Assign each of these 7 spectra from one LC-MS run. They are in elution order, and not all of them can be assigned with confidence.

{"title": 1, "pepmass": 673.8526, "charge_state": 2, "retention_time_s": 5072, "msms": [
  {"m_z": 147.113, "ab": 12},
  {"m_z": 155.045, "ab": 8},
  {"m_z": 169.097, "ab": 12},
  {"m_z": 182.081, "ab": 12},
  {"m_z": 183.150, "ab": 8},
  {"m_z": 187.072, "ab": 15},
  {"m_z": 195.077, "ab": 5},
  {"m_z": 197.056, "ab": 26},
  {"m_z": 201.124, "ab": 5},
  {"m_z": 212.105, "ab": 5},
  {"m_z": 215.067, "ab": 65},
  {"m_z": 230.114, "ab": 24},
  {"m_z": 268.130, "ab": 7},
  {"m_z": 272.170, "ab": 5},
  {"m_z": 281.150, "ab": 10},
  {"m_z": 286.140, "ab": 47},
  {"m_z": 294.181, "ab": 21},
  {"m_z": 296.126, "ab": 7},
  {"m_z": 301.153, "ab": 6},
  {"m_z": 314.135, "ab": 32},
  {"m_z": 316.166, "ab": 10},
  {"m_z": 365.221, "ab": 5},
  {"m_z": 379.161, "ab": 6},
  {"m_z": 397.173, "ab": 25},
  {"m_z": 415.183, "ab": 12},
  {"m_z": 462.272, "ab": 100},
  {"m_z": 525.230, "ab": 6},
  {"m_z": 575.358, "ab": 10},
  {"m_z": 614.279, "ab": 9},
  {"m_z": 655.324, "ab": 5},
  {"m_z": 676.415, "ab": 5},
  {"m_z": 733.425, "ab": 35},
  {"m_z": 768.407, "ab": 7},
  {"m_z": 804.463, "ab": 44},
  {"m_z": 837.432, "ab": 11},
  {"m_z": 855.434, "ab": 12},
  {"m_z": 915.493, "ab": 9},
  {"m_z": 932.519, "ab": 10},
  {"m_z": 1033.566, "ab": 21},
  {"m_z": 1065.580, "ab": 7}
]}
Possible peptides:
1. [Acetyl]-DGVTQAGTLPAFK: 85%
Annotated peaks: 147.113 [y(1) +K] | 294.181 [y(2) +F] | 365.221 [y(3) +A] | 462.272 [y(4) +P] | 575.358 [y(5) +L] | 733.425 [y(7) +GT] | 804.463 [y(8) +A] | 932.519 [y(9) +Q] | 1033.566 [y(10) +T] | 215.067 [b(2) +[Acetyl]-DG] | 314.135 [b(3) +V] | 415.183 [b(4) +T] | 614.279 [b(6) +QA] | 915.493 [y(9)-NH3] | 197.056 [b(2)-H2O] | 296.126 [b(3)-H2O] | 397.173 [b(4)-H2O] | 525.230 [b(5)-H2O] | 187.072 [a(2)] | 286.140 [a(3)] | 169.097 [int. PA] | 201.124 [int. VT] | 212.105 [int. TQ-H2O] | 230.114 [int. TQ] | 301.153 [int. TQA] | 316.166 [int. PAF]

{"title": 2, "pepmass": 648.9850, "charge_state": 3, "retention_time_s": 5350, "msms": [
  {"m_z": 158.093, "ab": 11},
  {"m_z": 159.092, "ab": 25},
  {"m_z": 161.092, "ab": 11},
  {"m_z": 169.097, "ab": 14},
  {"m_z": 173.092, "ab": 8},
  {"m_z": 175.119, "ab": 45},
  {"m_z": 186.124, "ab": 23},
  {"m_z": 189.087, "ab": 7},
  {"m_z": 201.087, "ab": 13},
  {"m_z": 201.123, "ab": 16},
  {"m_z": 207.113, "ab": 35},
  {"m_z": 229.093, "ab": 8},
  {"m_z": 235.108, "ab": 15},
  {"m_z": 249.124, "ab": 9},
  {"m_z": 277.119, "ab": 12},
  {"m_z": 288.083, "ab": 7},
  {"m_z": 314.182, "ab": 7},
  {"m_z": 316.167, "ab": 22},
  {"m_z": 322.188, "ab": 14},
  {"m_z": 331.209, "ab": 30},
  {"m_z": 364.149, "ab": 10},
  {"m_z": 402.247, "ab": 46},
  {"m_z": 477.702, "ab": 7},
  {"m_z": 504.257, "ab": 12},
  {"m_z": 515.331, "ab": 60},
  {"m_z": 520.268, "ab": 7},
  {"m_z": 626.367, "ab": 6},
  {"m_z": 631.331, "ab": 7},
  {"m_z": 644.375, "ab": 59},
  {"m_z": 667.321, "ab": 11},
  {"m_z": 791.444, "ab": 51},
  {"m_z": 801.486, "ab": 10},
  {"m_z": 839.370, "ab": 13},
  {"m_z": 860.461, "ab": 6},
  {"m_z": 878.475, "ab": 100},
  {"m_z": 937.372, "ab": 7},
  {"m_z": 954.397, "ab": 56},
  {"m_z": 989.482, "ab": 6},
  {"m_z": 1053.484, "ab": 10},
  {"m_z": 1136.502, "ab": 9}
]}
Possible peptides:
1. FK[Carbamidomethyl]GNYGDDISFELAGVR: 55%
2. [Carbamidomethyl]-FKGNYGDDISFELAGVR: 20%
The doubt is over which residue is modified.
Annotated peaks for the first candidate: 175.119 [y(1) +R] | 331.209 [y(3) +GV] | 402.247 [y(4) +A] | 515.331 [y(5) +L] | 644.375 [y(6) +E] | 791.444 [y(7) +F] | 878.475 [y(8) +S] | 504.257 [b(4)] | 667.321 [b(5) +Y] | 839.370 [b(7) +GD] | 954.397 [b(8) +D] | 477.702 [b(8)²⁺] | 158.093 [y(1)-NH3] | 314.182 [y(3)-NH3] | 626.367 [y(6)-H2O] | 860.461 [y(8)-H2O] | 316.167 [b(2)-NH3] | 937.372 [b(8)-NH3] | 1136.502 [b(10)-H2O] | 201.123 [int. IS] | 207.113 [int. SF-CO] | 235.108 [int. SF] | 249.124 [int. FE-CO] | 277.119 [int. FE] | 288.083 [int. GDD] | 364.149 [int. SFE]

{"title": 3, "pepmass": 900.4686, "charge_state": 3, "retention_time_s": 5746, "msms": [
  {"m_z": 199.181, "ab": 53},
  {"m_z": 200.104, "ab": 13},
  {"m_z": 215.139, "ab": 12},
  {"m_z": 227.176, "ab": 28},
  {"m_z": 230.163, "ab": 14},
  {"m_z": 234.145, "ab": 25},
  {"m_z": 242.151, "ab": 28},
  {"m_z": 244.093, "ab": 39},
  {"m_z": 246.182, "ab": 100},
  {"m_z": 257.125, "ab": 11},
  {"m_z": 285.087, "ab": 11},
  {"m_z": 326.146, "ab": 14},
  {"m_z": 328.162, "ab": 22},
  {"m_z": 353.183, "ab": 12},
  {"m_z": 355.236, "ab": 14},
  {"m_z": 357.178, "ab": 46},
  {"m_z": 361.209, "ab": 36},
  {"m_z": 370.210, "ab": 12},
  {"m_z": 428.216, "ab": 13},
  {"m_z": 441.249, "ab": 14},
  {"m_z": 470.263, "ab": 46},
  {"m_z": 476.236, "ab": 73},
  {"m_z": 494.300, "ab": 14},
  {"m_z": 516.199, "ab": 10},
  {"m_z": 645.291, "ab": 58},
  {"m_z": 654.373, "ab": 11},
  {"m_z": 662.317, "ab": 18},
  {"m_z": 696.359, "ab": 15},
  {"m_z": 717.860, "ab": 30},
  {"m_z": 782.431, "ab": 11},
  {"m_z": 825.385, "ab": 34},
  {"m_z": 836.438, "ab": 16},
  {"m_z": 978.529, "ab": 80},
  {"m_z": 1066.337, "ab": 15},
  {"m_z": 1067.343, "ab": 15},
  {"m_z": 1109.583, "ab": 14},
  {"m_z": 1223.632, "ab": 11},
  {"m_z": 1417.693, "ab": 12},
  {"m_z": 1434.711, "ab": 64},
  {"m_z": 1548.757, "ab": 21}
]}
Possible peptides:
1. ILQDIAQQLQNPNNMPK[Carbamidomethyl]SDFLSK: 75%
Annotated peaks: 234.145 [y(2) +SK] | 494.300 [y(4) +FL] | 696.359 [y(6) +SD] | 978.529 [y(8) +PK[Carbamidomethyl]] | 1109.583 [y(9) +M] | 1434.711 [y(12) +PNN] | 717.860 [y(12)²⁺] | 1548.757 [y(13) +N] | 227.176 [b(2) +IL] | 355.236 [b(3) +Q] | 470.263 [b(4) +D] | 1417.693 [y(12)-NH3] | 199.181 [a(2)] | 200.104 [int. AQ] | 242.151 [int. LQ] | 244.093 [int. QD] | 257.125 [int. QQ] | 326.146 [int. NPN] | 328.162 [int. AQQ] | 357.178 [int. LQD] | 370.210 [int. QQL] | 428.216 [int. QDIA] | 441.249 [int. IAQQ]

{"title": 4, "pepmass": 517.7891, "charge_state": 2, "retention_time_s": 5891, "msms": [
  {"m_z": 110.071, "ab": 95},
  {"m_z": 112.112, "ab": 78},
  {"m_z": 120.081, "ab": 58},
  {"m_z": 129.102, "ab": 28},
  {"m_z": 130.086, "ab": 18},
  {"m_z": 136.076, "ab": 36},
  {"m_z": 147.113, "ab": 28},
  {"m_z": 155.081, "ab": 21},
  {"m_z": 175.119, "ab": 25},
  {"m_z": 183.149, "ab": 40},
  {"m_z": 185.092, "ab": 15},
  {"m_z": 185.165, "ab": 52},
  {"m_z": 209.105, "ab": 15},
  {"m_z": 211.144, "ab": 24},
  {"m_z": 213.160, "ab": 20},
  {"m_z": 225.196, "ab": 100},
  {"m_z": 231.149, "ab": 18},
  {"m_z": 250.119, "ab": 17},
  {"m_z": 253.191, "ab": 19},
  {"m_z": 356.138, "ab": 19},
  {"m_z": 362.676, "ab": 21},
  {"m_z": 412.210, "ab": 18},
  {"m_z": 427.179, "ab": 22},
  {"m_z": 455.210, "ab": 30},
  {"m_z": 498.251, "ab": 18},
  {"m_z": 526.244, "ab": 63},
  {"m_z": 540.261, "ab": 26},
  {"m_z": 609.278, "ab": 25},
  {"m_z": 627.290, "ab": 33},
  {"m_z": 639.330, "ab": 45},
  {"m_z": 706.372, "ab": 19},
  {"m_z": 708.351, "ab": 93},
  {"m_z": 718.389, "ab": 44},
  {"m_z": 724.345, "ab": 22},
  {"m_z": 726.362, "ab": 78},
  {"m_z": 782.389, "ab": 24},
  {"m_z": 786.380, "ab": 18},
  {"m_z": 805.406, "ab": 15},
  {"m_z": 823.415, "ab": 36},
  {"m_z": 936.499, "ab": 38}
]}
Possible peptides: no peptide assigned

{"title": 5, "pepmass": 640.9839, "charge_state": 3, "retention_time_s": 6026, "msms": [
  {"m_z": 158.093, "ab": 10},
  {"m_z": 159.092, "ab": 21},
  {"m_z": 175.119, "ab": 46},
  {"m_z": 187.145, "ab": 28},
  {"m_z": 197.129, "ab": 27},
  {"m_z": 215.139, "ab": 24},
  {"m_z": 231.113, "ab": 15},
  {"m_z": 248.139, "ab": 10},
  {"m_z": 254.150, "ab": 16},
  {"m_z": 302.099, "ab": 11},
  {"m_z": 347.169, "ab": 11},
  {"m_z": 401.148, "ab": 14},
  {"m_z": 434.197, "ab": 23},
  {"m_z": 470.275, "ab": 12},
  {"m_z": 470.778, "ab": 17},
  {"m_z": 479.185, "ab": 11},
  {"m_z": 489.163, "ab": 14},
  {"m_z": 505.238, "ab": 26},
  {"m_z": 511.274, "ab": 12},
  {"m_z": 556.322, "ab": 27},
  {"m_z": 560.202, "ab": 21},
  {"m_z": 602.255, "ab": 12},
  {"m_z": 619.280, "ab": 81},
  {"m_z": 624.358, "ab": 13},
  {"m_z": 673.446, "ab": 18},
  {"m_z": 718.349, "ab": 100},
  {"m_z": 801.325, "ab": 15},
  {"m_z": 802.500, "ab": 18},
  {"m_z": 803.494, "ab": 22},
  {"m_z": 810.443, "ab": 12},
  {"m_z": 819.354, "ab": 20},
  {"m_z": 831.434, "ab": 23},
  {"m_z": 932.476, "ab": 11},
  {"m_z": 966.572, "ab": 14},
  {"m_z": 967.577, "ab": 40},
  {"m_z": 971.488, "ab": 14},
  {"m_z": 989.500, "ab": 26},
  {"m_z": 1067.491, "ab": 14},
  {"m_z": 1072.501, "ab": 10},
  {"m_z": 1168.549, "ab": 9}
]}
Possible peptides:
1. QFN[Deamidated]DALELGTIVNASGDR: 95%
Annotated peaks: 175.119 [y(1) +R] | 347.169 [y(3) +GD] | 434.197 [y(4) +S] | 505.238 [y(5) +A] | 619.280 [y(6) +N] | 718.349 [y(7) +V] | 831.434 [y(8) +I] | 932.476 [y(9) +T] | 989.500 [y(10) +G] | 819.354 [b(7)] | 158.093 [y(1)-NH3] | 602.255 [y(6)-NH3] | 971.488 [y(10)-H2O] | 489.163 [b(4)-NH3] | 560.202 [b(5)-NH3] | 1072.501 [b(10)-H2O] | 248.139 [a(2)] | 187.145 [int. TI-CO] | 197.129 [int. TI-H2O] | 215.139 [int. TI] | 302.099 [int. N[Deamidated]DA]

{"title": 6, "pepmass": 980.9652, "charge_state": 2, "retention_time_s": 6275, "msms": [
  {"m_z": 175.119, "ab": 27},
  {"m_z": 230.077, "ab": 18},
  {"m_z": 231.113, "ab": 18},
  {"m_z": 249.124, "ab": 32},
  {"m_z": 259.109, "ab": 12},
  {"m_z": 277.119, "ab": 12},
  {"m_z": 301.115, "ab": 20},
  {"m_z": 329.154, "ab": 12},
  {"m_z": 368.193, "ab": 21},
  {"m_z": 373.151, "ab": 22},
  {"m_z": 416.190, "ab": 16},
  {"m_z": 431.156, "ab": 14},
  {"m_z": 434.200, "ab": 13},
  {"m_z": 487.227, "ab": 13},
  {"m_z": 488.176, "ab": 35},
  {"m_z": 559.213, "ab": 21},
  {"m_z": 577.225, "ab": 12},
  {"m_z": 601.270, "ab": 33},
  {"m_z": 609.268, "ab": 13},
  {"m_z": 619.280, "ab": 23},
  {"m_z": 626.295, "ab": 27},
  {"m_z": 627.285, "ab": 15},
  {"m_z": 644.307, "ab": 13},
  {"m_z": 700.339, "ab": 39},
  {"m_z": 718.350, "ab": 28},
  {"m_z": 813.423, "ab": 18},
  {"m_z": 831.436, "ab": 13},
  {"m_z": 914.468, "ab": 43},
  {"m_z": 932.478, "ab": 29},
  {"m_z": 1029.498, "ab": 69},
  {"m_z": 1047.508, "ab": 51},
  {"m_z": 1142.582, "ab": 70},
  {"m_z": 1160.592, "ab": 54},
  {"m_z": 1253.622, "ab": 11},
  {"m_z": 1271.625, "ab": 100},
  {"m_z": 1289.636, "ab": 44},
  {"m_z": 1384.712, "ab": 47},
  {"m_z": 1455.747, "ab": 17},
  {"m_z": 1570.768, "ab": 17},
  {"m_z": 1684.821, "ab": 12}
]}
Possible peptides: unknown

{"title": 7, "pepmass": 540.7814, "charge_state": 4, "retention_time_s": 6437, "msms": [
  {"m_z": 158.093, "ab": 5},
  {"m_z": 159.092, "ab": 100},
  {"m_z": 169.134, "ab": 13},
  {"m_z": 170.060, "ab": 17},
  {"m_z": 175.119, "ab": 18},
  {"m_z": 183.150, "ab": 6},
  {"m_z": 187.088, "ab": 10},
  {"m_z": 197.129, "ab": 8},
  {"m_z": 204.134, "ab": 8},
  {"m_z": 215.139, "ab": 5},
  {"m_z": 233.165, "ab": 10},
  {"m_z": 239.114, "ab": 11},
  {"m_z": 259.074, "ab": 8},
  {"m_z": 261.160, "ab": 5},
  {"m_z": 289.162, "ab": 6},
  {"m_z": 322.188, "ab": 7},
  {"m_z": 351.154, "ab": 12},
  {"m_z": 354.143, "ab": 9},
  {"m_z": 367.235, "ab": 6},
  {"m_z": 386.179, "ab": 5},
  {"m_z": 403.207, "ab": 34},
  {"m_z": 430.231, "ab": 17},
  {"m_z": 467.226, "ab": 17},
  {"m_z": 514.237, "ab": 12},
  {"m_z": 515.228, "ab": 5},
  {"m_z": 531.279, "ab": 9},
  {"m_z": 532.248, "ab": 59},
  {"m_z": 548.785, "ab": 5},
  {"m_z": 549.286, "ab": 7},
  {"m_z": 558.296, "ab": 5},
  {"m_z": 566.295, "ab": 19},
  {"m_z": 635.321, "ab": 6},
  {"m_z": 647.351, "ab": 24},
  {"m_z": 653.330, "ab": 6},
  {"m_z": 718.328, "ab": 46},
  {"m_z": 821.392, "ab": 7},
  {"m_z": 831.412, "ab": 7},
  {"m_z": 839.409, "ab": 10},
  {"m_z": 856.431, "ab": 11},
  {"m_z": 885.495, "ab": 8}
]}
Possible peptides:
1. HTDLVSWKFITLWENNR with an M+1 precursor: 99%
Annotated peaks: 175.119 [y(1) +R] | 289.162 [y(2) +N] | 403.207 [y(3) +N] | 532.248 [y(4) +E] | 718.328 [y(5) +W] | 831.412 [y(6) +L] | 239.114 [b(2) +HT] | 354.143 [b(3) +D] | 467.226 [b(4) +L] | 566.295 [b(5) +V] | 653.330 [b(6) +S] | 839.409 [b(7) +W] | 158.093 [y(1)-NH3] | 386.179 [y(3)-NH3] | 514.237 [y(4)-H2O] | 515.228 [y(4)-NH3] | 351.154 [y(5)-NH3²⁺] | 635.321 [b(6)-H2O] | 821.392 [b(7)-H2O] | 548.785 [b(9)-H2O²⁺] | 197.129 [int. IT-H2O] | 215.139 [int. IT] | 233.165 [int. FI-CO] | 261.160 [int. FI] | 549.286 [int. SWKF] | 159.092 [imm. W]

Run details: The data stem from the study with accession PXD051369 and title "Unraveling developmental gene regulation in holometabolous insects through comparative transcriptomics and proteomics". Derived from Bombyx mori. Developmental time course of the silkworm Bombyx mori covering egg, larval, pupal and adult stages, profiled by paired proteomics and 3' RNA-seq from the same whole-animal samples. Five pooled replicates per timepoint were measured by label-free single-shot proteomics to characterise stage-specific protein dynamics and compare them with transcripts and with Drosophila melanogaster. The sample: material: whole animal; time: egg, freshly laid (white); stage: egg. Proteolysis: trypsin. The spectra come from Orbitrap Exploris 480, and fragmentation was by HCD.